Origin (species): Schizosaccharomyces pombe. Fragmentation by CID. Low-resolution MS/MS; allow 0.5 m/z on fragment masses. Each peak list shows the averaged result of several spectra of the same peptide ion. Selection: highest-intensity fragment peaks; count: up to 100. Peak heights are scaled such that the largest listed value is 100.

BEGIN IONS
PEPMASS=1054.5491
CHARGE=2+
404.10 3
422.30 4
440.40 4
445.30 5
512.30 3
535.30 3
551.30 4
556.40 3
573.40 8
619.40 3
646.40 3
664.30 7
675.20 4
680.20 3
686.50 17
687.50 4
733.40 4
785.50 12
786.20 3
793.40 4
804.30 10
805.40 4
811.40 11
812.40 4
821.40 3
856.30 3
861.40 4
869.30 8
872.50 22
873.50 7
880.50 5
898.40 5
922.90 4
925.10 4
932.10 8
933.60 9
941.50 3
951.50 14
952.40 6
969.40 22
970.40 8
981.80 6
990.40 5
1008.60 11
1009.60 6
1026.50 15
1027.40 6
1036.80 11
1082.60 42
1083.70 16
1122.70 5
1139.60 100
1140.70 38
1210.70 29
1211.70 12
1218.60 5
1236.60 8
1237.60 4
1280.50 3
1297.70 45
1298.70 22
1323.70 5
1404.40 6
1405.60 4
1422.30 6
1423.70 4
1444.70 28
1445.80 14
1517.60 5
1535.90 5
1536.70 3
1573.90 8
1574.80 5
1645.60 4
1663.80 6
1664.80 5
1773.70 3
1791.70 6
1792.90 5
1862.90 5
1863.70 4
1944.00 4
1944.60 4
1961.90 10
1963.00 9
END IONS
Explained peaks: 445.30 -> y4; 573.40 -> y5; 686.50 -> y6; 785.50 -> y7; 872.50 -> y8; 1082.60 -> y10; 1139.60 -> y11; 1210.70 -> y12; 1297.70 -> y13; 1444.70 -> y14; 1573.90 -> y15; 869.30 -> y16++; 933.60 -> y17++; 535.30 -> b4; 664.30 -> b5; 811.40 -> b6; 898.40 -> b7; 969.40 -> b8; 1026.50 -> b9; 1236.60 -> b11; 1323.70 -> b12; 1535.90 -> b14; 1663.80 -> b15; 1791.70 -> b16; 1862.90 -> b17; 1961.90 -> b18; 556.40 -> y5-NH3; 1122.70 -> y11-NH3; 646.40 -> b5-H2O; 793.40 -> b6-H2O; 880.50 -> b7-H2O; 951.50 -> b8-H2O; 1008.60 -> b9-H2O; 1218.60 -> b11-H2O; 1517.60 -> b14-H2O; 1944.00 -> b18-H2O; 941.50 -> a8; 687.50 -> y6 isotope; 812.40 -> b6 isotope; 873.50 -> y8 isotope; 952.40 -> b8-H2O isotope; 970.40 -> b8 isotope; 1009.60 -> b9-H2O isotope; 1027.40 -> b9 isotope; 1083.70 -> y10 isotope; 1140.70 -> y11 isotope; 1211.70 -> y12 isotope; 1237.60 -> b11 isotope; 1298.70 -> y13 isotope; 1445.80 -> y14 isotope; 1574.80 -> y15 isotope; 1664.80 -> b15 isotope; 1963.00 -> b18 isotope
Likeliest peptide: LEEYEFSAGPLSVLQQAVK
Est. probability: 0.99
Theoretical neutral mass: 2107.0837 Da | Matched intensity: 82% | Protein: Small nuclear ribonucleoprotein Sm D2 (smd2, O14036) | Organism: Schizosaccharomyces pombe | Order not fixed by the main ion series: L1-E2, P10-L11